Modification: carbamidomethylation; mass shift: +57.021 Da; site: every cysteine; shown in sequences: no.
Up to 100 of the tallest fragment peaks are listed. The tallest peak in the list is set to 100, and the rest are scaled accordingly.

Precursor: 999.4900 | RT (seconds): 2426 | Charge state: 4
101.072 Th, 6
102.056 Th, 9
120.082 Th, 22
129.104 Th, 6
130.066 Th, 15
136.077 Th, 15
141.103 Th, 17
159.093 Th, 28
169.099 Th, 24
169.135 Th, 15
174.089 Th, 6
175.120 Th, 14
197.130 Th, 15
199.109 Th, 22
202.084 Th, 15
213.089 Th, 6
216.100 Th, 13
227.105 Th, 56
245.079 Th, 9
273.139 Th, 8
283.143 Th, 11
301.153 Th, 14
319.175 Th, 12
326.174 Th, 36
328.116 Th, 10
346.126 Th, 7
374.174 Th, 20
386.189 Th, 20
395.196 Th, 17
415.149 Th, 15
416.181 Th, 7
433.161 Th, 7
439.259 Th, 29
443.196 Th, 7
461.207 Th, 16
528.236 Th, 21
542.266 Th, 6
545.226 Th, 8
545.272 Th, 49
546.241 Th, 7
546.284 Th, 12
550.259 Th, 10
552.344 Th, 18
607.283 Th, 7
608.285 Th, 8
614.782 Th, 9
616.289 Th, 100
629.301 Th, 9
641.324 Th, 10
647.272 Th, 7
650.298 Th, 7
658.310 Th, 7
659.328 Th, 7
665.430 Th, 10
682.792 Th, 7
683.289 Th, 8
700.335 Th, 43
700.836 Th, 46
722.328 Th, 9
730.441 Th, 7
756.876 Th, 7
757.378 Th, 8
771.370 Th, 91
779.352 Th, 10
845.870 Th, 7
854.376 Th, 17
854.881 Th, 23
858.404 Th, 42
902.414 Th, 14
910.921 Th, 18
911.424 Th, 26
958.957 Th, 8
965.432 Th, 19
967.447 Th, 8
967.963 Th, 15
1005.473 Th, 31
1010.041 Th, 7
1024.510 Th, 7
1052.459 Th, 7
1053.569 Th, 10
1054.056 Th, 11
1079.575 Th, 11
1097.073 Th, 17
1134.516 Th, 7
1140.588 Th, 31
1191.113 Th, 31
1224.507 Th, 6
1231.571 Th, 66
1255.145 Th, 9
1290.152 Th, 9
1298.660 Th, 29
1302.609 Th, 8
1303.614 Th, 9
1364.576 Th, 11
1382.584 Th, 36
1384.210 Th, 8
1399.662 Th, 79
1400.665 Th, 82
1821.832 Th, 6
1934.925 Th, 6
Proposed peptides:
- NSVDELNNNVEAVSQTSSSSFQYMYLLKDLWQKR isolated at M+1 - tentative, 40%
- NSVDELNNN[Deamidated]VEAVSQTSSSSFQYMYLLKDLWQKR - doubtful, 15%
- NSVDELNN[Deamidated]NVEAVSQTSSSSFQYMYLLKDLWQKR - doubtful, 15%
- NSVDELN[Deamidated]NNVEAVSQTSSSSFQYMYLLKDLWQKR - doubtful, 10%
Source protein: Fibrinogen beta chain (FGB, P02675)
Residues: 125-158
Observed mass: 3993.931 Da (M+1 peak)
Fragment assignments for the first candidate:
- 175.120: y1
- 730.441: y5
- 1010.041: y15(2+)
- 1097.073: y17(2+)
- 1140.588: y18(2+)
- 1191.113: y19(2+)
- 1255.145: y20(2+)
- 1298.660: y21(2+)
- 202.084: b2
- 301.153: b3
- 416.181: b4
- 545.226: b5
- 658.310: b6
- 1290.152: y21-NH3(2+)
- 283.143: b3-H2O
- 174.089: a2
- 101.072: imm. Q
- 102.056: imm. E
- 120.082: imm. F
- 136.077: imm. Y
- 159.093: imm. W

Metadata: Sample organism: Homo sapiens. Sample conditions: material: blood plasma; clinical group: obesity; extract: undepleted plasma digest. Protease used: trypsin. Tandem mass spectra were obtained by HCD.